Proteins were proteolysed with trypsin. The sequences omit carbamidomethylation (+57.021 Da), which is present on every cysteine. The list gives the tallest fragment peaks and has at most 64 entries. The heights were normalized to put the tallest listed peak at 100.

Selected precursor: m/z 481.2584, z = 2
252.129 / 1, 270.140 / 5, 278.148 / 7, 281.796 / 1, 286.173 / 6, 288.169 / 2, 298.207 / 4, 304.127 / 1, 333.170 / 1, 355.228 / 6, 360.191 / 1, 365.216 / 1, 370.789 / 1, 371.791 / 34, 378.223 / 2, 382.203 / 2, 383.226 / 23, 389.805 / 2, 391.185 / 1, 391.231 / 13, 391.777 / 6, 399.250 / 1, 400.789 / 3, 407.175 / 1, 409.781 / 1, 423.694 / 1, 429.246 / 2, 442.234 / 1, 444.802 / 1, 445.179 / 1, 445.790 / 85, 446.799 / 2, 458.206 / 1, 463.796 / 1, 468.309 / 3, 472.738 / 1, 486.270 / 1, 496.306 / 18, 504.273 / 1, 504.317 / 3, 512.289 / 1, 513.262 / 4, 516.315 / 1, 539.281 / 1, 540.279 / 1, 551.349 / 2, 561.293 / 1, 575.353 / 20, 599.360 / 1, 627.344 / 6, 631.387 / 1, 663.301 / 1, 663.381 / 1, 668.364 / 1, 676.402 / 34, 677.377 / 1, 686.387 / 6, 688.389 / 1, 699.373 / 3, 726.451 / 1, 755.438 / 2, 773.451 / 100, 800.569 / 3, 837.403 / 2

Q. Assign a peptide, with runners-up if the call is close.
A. GMPTAIIMK (almost certain)

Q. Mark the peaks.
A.
* 252.129 = internal PTA-H2O
* 270.140 = internal PTA
* 278.148 = y2
* 286.173 = internal TAI
* 298.207 = internal AII
* 378.223 = y7-H2O^2
* 383.226 = internal PTAI
* 391.231 = y3
* 429.246 = internal AIIM
* 458.206 = b5
* 472.738 = parent-NH3^2
* 496.306 = internal PTAII
* 504.317 = y4
* 575.353 = y5
* 627.344 = internal PTAIIM
* 676.402 = y6
* 755.438 = y7-H2O
* 773.451 = y7

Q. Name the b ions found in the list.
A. b5.